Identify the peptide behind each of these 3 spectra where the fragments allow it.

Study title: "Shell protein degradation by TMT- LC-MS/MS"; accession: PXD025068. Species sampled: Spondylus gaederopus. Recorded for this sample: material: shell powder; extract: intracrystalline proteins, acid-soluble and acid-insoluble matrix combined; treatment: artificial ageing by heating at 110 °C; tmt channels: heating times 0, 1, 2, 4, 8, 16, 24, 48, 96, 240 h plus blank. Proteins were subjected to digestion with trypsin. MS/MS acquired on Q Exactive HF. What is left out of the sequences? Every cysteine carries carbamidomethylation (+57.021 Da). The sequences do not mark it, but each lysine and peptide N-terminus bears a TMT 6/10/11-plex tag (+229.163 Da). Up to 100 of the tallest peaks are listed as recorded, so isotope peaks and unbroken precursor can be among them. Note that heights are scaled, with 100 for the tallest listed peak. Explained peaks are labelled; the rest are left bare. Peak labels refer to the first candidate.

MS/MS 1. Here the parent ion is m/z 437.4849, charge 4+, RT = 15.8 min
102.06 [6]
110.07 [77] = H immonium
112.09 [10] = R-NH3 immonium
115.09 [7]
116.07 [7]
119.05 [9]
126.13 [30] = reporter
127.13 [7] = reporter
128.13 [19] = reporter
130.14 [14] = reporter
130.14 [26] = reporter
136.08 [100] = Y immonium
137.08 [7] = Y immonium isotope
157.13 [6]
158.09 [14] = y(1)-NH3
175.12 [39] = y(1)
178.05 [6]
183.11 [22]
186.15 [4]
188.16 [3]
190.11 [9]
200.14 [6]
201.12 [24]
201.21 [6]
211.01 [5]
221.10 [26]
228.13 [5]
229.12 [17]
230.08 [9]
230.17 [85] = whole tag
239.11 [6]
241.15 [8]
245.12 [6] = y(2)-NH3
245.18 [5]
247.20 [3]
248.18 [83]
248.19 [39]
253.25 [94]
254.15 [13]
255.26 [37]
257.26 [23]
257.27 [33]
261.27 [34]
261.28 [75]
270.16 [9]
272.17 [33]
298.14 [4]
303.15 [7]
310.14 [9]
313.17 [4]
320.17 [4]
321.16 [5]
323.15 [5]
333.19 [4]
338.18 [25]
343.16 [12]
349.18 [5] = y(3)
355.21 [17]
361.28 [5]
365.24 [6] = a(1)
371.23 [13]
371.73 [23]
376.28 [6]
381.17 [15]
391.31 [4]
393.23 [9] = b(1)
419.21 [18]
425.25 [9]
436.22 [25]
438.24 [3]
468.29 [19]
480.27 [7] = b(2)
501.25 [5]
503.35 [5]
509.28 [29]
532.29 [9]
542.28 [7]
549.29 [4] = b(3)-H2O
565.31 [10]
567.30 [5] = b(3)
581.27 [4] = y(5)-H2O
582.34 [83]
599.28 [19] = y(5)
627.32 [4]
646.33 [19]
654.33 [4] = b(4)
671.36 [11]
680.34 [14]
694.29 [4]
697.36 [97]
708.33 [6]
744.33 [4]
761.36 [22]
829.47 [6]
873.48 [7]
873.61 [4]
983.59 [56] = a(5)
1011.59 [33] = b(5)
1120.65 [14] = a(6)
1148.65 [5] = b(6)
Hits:
- YSSSKHYSSSR (almost certain, 99%)
Cleavages seen: 8 of 10

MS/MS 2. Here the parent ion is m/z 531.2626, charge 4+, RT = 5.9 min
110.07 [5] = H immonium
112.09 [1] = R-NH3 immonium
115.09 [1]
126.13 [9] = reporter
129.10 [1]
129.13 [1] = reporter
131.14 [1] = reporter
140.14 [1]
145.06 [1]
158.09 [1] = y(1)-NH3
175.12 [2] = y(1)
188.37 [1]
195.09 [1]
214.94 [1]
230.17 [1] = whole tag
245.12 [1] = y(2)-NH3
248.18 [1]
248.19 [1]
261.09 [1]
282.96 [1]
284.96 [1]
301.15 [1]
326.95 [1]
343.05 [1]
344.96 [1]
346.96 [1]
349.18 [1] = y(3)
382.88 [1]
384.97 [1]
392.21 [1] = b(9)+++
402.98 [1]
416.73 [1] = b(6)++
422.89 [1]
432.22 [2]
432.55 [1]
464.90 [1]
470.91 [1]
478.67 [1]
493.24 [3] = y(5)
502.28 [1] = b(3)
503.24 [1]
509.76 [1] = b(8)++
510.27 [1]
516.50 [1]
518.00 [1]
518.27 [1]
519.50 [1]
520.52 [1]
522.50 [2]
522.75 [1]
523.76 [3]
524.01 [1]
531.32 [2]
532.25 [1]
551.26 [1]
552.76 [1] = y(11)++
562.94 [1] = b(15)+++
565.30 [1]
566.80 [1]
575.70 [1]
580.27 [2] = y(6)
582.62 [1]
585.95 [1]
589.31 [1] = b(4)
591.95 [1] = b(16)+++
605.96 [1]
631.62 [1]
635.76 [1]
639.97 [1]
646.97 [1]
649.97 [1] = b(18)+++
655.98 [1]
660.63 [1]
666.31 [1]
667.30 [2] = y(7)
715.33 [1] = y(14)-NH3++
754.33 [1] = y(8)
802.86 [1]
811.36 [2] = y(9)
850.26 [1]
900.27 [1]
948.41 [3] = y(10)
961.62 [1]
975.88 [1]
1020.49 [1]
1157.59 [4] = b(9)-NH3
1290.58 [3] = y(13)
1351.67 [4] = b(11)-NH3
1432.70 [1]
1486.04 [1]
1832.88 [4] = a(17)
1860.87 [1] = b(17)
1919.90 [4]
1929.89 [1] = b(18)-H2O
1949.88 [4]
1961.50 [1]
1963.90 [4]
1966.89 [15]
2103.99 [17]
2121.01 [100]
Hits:
- SGQSSRGERHGSSSGSSSR (almost certain, 99%)
Cleavages seen: 14 of 18

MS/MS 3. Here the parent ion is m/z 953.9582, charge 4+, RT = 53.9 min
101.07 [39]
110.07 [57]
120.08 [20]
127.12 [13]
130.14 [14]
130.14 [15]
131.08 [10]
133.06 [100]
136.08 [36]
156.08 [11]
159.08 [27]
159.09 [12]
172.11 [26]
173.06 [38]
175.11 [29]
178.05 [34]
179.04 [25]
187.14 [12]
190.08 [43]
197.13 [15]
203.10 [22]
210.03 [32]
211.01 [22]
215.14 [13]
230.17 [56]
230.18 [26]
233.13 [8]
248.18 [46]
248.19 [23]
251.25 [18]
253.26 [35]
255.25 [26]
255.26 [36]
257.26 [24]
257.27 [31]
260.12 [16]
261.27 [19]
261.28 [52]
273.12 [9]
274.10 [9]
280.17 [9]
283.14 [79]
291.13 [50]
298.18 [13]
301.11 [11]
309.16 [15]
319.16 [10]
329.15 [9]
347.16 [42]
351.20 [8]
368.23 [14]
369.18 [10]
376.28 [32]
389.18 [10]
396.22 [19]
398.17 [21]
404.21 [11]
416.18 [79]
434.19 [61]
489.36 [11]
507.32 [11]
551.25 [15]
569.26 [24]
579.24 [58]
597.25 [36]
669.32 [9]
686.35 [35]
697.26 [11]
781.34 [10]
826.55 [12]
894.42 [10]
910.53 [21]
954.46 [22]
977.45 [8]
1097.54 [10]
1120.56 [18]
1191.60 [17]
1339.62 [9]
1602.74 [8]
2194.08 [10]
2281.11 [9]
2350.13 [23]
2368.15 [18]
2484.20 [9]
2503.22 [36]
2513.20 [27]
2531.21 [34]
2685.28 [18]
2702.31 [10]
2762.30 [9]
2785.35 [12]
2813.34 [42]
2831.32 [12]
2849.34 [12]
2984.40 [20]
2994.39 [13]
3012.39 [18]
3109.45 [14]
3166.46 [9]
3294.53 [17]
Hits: not identified